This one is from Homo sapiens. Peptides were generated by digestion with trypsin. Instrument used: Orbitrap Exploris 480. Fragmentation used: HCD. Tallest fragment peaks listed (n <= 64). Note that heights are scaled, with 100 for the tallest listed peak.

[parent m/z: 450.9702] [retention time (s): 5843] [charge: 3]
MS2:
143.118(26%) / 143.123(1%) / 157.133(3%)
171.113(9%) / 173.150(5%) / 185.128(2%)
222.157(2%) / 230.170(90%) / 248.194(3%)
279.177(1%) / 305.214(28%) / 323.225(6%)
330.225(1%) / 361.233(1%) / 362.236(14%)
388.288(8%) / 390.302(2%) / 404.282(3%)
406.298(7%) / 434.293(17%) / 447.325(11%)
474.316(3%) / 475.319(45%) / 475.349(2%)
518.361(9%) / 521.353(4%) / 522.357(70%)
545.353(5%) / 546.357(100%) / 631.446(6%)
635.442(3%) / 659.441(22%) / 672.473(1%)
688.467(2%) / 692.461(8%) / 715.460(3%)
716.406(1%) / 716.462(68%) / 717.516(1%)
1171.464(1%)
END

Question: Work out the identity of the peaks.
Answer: 522.357 -> y2 +AK(tmtpro), 635.442 -> y3 +I, 692.461 -> y4 +G, 362.236 -> b1 +(tmtpro)-G, 475.319 -> b2 +L, 546.357 -> b3 +A, 659.441 -> b4 +L, 716.462 -> b5 +G, 434.293 -> y1-NH3, 447.325 -> a2, 518.361 -> a3, 631.446 -> a4, 688.467 -> a5, 143.118 -> internal LG-CO, 157.133 -> internal LA-CO, 171.113 -> internal LG, 185.128 -> internal LA, 305.214 -> cleaved tag

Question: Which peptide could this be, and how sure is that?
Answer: (tmtpro)-GLALGIAK(tmtpro), probability 0.99

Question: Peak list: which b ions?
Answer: b1, b2, b3, b4 and b5.

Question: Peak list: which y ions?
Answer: y2, y3 and y4.

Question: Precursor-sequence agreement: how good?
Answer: Theory gives m/z 450.9703; the error is then -0.3 ppm.